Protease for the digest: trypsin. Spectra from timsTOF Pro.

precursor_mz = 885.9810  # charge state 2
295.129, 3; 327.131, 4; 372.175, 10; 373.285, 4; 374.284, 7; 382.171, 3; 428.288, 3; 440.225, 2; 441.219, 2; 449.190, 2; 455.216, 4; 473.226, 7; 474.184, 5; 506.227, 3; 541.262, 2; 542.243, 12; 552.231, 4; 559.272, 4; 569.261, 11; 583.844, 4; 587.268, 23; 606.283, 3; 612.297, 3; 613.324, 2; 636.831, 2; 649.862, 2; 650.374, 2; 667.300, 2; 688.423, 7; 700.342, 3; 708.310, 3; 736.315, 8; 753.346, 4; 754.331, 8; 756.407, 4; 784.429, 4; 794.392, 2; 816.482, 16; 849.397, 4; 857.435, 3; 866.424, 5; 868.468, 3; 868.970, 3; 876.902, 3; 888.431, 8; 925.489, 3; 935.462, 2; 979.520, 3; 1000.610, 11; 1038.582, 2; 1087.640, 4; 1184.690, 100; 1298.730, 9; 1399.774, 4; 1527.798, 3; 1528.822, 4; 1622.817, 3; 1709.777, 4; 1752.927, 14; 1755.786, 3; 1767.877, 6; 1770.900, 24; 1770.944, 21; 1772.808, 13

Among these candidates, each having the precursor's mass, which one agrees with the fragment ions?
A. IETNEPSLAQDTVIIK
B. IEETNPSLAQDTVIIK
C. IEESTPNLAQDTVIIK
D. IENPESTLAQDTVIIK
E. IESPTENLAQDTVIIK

Chosen: B (IEETNPSLAQDTVIIK). Matched b and y ions: 8 for A, 13 for B, 7 for C, 5 for D and 5 for E.

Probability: 0.99
Matched peaks: 372.18: b(3), 373.29: y(3), 455.22: b(4)-H2O, 473.23: b(4), 474.18: int EETN, 559.27: a(5), 569.26: b(5)-H2O, 583.84: y(11)-H2O++, 587.27: b(5), 612.30: int PSLAQD, 649.86: y(12)++, 667.30: b(6)-NH3, 688.42: y(6), 753.35: b(7)-H2O, 754.33: b(7)-NH3, 756.41: y(14)-NH3++, 816.48: y(7), 866.42: b(8)-H2O, 1000.61: y(9), 1087.64: y(10), 1184.69: y(11), 1298.73: y(12), 1399.77: y(13), 1528.82: y(14), 1770.94: prec